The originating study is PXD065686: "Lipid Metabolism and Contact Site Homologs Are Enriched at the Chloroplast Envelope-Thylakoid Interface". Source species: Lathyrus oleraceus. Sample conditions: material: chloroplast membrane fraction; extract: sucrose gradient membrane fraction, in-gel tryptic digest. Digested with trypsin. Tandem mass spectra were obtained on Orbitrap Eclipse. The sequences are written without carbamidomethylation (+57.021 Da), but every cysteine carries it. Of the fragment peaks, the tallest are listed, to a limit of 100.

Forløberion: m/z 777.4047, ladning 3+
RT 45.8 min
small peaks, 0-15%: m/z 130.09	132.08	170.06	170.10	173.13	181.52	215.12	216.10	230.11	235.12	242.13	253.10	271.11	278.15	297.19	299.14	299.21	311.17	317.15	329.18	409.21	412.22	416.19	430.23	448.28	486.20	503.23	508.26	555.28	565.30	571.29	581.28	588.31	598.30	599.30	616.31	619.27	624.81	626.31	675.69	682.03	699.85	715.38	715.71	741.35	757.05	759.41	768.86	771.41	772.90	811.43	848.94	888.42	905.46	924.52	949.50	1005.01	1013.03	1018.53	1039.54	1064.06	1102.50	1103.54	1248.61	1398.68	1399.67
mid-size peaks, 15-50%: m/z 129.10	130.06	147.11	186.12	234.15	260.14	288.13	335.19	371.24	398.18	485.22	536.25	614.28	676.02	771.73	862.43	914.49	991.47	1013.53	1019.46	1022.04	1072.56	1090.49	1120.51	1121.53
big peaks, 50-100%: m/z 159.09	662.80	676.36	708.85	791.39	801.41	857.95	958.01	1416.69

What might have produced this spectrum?
WTQSLLGKPAKEEAN[Deamidated]GGNLTSK (prob. 99%)

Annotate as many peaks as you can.
| m/z | ion |
|---|---|
| 129.10 | y1-H2O |
| 130.09 | y1-NH3 |
| 147.11 | y1 |
| 159.09 | immonium W |
| 186.12 | int. GK |
| 216.10 | int. QS |
| 230.11 | int. TQ |
| 234.15 | y2 |
| 260.14 | a2 |
| 288.13 | b2 |
| 297.19 | int. KPA |
| 299.14 | int. TQS-H2O |
| 299.21 | int. LGK |
| 311.17 | int. QSL-H2O |
| 317.15 | int. TQS |
| 329.18 | int. QSL |
| 335.19 | y3 |
| 398.18 | b3-H2O |
| 416.19 | b3 |
| 430.23 | int. TQSL |
| 448.28 | y4 |
| 485.22 | b4-H2O |
| 486.20 | b4-NH3 |
| 503.23 | b4 |
| 555.28 | int. PAKEE |
| 588.31 | a5 |
| 598.30 | b5-H2O |
| 616.31 | b5 |
| 624.81 | y12²⁺ |
| 626.31 | int. PAKEEA |
| 676.36 | y7 |
| 699.85 | y14-H2O²⁺ |
| 708.85 | y14²⁺ |
| 715.38 | y21³⁺ |
| 715.71 | y21³⁺ iso1 |
| 771.41 | parent-H2O³⁺ |
| 771.73 | parent-NH3³⁺ |
| 772.90 | y15²⁺ |
| 791.39 | y8 |
| 801.41 | y16²⁺ |
| 848.94 | y17-H2O²⁺ |
| 857.95 | y17²⁺ |
| 862.43 | y9 |
| 949.50 | y19-NH3²⁺ |
| 958.01 | y19²⁺ |
| 991.47 | y10 |
| 1013.03 | y20-H2O²⁺ |
| 1013.53 | y20-NH3²⁺ |
| 1022.04 | y20²⁺ |
| 1064.06 | y21-NH3²⁺ |
| 1072.56 | y21²⁺ |
| 1102.50 | y11-H2O |
| 1120.51 | y11 |
| 1248.61 | y12 |
| 1398.68 | y14-H2O |
| 1399.67 | y14-NH3 |
| 1416.69 | y14 |